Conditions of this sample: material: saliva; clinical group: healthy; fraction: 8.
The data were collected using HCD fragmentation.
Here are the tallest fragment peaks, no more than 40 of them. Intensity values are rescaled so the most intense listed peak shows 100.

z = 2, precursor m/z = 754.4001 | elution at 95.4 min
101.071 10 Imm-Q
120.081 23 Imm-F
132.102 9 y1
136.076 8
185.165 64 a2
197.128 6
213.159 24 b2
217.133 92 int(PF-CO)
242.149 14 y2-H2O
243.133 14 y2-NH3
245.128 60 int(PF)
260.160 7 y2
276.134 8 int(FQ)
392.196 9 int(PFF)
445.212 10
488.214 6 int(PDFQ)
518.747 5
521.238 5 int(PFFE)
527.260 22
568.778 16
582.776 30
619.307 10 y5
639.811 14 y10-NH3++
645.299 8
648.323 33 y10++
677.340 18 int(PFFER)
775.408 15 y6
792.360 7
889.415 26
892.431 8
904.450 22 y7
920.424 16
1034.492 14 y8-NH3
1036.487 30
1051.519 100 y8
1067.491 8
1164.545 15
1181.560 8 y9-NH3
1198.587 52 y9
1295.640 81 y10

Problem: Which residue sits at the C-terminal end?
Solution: Leucine or isoleucine (L/I).

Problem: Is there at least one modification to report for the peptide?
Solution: None to report.

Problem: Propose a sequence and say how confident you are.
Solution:
1) VLPFFERPDFQL (confidence 99%)